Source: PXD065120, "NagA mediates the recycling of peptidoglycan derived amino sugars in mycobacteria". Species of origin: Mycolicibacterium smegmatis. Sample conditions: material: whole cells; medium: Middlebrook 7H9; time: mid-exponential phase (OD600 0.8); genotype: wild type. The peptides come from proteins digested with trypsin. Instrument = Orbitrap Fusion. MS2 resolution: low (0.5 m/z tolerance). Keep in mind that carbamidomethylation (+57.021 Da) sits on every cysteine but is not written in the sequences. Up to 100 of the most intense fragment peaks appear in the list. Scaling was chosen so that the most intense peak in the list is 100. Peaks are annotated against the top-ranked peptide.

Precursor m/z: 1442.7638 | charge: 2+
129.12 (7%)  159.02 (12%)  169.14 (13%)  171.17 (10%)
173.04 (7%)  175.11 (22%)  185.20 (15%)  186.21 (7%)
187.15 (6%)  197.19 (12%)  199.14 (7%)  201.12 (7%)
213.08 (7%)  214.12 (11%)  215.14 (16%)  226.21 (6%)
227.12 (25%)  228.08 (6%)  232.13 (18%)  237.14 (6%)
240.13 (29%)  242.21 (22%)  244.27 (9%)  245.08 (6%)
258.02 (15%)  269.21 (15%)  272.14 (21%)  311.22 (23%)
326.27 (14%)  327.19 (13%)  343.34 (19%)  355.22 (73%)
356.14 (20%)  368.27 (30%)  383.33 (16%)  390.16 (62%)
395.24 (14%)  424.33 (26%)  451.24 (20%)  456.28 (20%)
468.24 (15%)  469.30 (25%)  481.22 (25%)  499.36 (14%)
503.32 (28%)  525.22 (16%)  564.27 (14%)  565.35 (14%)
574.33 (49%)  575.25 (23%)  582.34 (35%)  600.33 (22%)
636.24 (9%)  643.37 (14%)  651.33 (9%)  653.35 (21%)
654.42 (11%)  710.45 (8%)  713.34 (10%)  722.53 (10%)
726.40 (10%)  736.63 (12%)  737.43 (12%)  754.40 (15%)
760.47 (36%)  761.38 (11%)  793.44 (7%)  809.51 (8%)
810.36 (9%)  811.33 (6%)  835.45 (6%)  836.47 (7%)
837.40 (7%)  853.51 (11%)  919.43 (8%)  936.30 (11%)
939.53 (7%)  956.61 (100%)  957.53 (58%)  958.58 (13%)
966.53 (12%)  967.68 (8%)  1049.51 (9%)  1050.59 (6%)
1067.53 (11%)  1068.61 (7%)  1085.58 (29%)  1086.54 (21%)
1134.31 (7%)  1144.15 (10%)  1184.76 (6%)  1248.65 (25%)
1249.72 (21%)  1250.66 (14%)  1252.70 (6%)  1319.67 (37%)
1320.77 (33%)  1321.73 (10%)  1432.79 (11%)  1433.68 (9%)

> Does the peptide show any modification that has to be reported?
No.

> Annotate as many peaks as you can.
159.02 = imm. W | 175.11 = y1 | 214.12 = y2-H2O | 215.14 = y2-NH3 | 232.13 = y2 | 240.13 = b3-H2O | 258.02 = b3 | 311.22 = b4-H2O | 368.27 = b5-H2O | 390.16 = y4 | 481.22 = b6-H2O | 499.36 = b6 | 503.32 = y5 | 574.33 = y6 | 575.25 = y6 13C | 582.34 = b7-H2O | 600.33 = b7 | 760.47 = y7 | 761.38 = y7 13C | 939.53 = y9-NH3 | 956.61 = y9 | 957.53 = y9 13C | 1049.51 = b11-H2O | 1067.53 = b11 | 1085.58 = y10 | 1086.54 = y10 13C | 1184.76 = y22-H2O²⁺ | 1248.65 = y11 | 1249.72 = y11 13C | 1252.70 = b13 | 1319.67 = y12 | 1320.77 = y12 13C | 1432.79 = y13

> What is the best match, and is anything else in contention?
GSLAGLTPEQIGQTVIAYEPVWAIGTGR
Reliability: 0.99
Alternatives: none in contention

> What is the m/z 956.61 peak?
The ion observed at m/z 956.61 is y9. It represents the last 9 residues (PVWAIGTGR), charge 1+.

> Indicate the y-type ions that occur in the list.
y1, y2, y4, y5, y6, y7, y9, y10, y11, y12 and y13.